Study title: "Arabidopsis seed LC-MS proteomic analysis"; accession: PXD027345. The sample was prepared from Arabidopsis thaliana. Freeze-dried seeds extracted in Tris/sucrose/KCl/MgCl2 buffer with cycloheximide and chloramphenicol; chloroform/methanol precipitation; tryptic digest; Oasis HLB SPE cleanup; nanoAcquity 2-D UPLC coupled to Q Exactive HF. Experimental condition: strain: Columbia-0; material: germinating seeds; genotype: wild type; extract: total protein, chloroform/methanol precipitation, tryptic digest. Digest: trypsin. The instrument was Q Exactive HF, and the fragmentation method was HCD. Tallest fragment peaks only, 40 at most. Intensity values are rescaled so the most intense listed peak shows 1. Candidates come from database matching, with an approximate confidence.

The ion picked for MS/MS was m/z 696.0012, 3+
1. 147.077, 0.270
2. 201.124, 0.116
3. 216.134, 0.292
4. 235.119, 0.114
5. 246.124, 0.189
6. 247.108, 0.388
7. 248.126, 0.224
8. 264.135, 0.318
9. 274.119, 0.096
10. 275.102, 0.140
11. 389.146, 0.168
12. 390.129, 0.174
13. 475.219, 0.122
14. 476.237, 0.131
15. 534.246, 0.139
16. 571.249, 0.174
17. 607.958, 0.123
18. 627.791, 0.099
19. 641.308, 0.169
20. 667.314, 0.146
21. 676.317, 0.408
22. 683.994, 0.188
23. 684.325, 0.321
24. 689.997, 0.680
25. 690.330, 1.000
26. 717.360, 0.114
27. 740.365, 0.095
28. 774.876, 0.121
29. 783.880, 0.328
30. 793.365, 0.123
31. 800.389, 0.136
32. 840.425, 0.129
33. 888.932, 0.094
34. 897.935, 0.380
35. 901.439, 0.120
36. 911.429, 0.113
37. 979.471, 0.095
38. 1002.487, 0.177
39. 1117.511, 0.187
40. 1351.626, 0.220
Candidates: {"QYDISKPHDTTTKGHETQ": "99%"}
Modified residues: none | Monoisotopic mass: 2084.9763 Da | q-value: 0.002 | Protein: Oleosin 21.2 kDa (At5g40420, Q39165) | Taxon: Arabidopsis thaliana | Specificity: one end was not made by the enzyme
Peak assignments: 147.077 y1, 201.124 IS internal, 216.134 SK internal, 235.119 PH internal, 248.126 y2, 264.135 a2, 274.119 b2-18, 275.102 b2-17, 389.146 b3-18, 390.129 b3-17, 476.237 b8-18(2+), 534.246 b9-17(2+), 571.249 y5, 627.791 y11(2+), 667.314 y12-18(2+), 676.317 y12(2+), 689.997 parent-18(3+), 690.330 parent-17(3+), 717.360 b6-18, 740.365 y13(2+), 774.876 y14-18(2+), 783.880 y14(2+), 800.389 y7, 840.425 y15(2+), 888.932 y16-18(2+), 897.935 y16(2+), 901.439 y8, 911.429 b16-17(2+), 979.471 y17(2+), 1002.487 y9, 1117.511 y10, 1351.626 y12